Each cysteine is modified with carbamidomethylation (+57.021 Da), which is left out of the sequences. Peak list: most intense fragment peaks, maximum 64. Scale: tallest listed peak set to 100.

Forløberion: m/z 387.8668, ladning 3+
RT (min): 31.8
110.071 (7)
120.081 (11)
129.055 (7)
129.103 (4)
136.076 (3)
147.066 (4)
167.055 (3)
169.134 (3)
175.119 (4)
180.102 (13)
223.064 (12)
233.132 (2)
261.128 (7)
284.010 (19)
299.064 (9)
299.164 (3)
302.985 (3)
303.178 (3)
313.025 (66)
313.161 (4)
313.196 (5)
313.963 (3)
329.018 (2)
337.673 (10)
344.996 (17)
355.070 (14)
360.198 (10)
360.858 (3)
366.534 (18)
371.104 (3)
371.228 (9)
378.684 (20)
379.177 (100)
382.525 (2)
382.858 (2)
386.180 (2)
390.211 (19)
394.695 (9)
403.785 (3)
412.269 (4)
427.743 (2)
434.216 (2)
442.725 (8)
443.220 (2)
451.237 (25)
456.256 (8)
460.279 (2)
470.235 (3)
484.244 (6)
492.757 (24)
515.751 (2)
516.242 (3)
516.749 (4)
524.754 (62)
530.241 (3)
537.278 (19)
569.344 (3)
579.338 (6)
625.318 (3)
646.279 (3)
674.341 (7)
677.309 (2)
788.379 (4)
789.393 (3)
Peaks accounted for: 175.119: y1 +R; 303.178: y2 +Q; 390.211: y3 +S; 537.278: y4 +F; 674.341: y5 +H; 337.673: y5 2+; 788.379: y6 +N; 394.695: y6 2+; 451.237: y7 2+ +L; 524.754: y8 2+ +M(ox); 261.128: b2 +IM(ox); 625.318: b5 +LNH; 313.161: b5 2+; 386.180: y6-NH3 2+; 442.725: y7-NH3 2+; 492.757: y8-CH4SO 2+; 515.751: y8-H2O 2+; 516.242: y8-NH3 2+; 233.132: a2; 366.534: p-CH4SO 3+; 110.071: imm H; 120.081: imm F
Top candidate: IM(ox)LNHFSQR
Confidence in the match: very strong, 99%
PTMs: oxidation on M2 | Chemical formula: C50H80N16O14S | Calculated mass: 1160.5761 Da | Explained intensity: 39% | Organism: Homo sapiens | Measured neutral mass: 1160.579 Da | Residues the ladder does not order: none

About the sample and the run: Sample: Homo sapiens. Fragmented using HCD.